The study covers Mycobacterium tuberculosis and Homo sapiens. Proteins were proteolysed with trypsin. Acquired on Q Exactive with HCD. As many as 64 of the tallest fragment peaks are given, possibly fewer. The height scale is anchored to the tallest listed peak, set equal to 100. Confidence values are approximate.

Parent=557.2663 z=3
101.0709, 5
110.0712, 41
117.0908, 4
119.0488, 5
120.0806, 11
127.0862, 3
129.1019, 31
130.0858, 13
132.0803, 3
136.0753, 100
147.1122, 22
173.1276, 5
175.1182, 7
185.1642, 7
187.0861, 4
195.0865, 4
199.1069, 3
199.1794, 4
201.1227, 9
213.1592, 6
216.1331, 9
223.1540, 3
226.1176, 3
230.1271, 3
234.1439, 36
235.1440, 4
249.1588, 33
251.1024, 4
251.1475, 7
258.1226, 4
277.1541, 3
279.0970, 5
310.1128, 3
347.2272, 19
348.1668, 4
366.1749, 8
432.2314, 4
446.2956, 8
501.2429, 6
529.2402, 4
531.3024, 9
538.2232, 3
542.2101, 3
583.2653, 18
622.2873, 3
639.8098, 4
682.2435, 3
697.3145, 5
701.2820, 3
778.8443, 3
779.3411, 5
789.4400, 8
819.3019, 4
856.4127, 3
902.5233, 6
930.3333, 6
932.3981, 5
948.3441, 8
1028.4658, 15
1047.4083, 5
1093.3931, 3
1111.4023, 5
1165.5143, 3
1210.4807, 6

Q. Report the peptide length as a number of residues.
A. Residue count: 14.

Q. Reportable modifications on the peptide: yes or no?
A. Yes - carbamidomethylation on C8.

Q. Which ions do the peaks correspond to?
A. 136.0753 -> immonium Y, 110.0712 -> immonium H, 234.1439 -> y2, 249.1588 -> a2, 129.1019 -> y1-H2O, 147.1122 -> y1, 347.2272 -> y3, 583.2653 -> y10++, 1028.4658 -> y9, 130.0858 -> y1-NH3, 216.1331 -> y2-H2O, 201.1227 -> int(LS), 446.2956 -> y4, 366.1749 -> int(DLH), 185.1642 -> int(VL-CO), 251.1475 -> int(LH), 213.1592 -> int(VL), 279.0970 -> int(YD), 697.3145 -> y12++, 779.3411 -> y13++ isotope, 173.1276 -> int(LS-CO), 529.2402 -> int(YDLH), 251.1024 -> int(SY), 639.8098 -> y11++, 195.0865 -> int(HG), 778.8443 -> y13++, 856.4127 -> y7, 223.1540 -> int(LH-CO), 1165.5143 -> y10, 310.1128 -> int(HGD), 277.1541 -> b2

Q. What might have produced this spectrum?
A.
1. LYDLHGDC(cam)SYVLSK 0.99

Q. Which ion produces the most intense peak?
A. The identity of the m/z 136.0753 peak is immonium Y: the immonium ion of tyrosine.

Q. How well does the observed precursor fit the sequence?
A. Taking 557.2679 as the calculated m/z, the error equals -2.8 ppm.

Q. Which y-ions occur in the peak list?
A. y1, y2, y3, y4, y7, y9, y10, y11, y12 and y13.